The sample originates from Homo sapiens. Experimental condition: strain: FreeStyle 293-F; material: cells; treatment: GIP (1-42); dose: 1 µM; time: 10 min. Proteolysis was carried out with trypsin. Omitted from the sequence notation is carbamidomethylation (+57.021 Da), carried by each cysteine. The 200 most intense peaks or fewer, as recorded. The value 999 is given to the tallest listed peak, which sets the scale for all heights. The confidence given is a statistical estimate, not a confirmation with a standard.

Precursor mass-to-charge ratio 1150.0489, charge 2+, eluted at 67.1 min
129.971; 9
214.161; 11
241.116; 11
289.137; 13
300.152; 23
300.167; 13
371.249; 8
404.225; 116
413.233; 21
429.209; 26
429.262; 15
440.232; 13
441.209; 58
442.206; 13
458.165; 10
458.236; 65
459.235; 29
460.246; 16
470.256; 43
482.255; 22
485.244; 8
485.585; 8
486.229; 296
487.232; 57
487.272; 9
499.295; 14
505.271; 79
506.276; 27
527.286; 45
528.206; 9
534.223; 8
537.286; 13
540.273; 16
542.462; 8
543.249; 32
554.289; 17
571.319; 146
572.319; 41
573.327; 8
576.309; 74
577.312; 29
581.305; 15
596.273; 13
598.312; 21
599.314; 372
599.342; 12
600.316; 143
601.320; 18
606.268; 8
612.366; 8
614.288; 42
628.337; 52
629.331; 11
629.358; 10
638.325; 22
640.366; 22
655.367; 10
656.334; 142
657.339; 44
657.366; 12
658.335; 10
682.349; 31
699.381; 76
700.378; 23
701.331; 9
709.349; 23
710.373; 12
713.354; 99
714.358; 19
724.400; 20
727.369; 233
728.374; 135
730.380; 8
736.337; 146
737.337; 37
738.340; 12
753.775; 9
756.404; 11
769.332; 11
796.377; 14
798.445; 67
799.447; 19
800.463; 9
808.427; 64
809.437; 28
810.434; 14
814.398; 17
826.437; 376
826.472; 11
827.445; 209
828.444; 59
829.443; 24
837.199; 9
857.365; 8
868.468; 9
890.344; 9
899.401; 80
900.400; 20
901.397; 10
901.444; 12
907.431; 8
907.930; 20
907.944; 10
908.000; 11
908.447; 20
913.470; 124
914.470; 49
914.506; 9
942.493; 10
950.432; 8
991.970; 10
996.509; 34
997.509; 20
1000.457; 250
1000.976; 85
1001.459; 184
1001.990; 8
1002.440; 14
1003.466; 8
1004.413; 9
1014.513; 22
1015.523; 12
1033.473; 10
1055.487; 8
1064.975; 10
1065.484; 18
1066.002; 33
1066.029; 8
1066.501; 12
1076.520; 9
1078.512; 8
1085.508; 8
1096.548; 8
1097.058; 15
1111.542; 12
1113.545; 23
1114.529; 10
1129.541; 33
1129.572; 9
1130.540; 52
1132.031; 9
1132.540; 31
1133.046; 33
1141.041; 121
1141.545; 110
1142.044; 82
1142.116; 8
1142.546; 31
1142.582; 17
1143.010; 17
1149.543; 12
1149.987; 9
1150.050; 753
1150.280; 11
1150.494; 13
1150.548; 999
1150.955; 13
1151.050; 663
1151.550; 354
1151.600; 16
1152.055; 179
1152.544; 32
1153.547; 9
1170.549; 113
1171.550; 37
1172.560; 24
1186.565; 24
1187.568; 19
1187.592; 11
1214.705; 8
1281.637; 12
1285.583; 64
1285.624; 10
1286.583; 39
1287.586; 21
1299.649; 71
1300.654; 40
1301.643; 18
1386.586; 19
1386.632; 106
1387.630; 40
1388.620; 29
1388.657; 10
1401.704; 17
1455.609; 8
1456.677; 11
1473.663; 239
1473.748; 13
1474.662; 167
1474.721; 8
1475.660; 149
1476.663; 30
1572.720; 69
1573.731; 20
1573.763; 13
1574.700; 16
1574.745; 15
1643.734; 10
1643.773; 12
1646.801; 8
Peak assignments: y5 (727.369), y6 (814.398), y7 (913.470), y8 (1014.513), y9 (1129.541), y12^2 (736.337), b10 (1170.549), b11 (1285.583), b12 (1386.632), b14 (1572.720), y8-H2O (996.509), y9-H2O (1111.542), b16-H2O^2 (907.944), precursor-H2O^2 (1141.041), precursor^2 (1150.050), y5 13C (728.374), b16-H2O^2 13C (908.447), y7 13C (914.470), y8-H2O 13C (997.509), y8 13C (1015.523), precursor-H2O^2 13C (1141.545), precursor-H2O^2 13C2 (1142.044), precursor-H2O^2 13C3 (1142.546), precursor^2 13C (1150.548), precursor^2 13C2 (1151.050), precursor^2 13C3 (1151.550), b10 13C (1171.550), b10 13C2 (1172.560), b11 13C (1286.583), b11 13C2 (1287.586), b12 13C (1387.630), b14 13C (1573.731), b14 13C2 (1574.745)
Best candidate: HKSNITFNNNDTVSFLEYR
Match confidence: high, 90%
Other contenders: none
Modifications: none | Error: -8.5 ppm | Explained intensity: 42% | Backbone bonds with an ion: 6 of 18 | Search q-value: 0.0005 | Protein's organism: Homo sapiens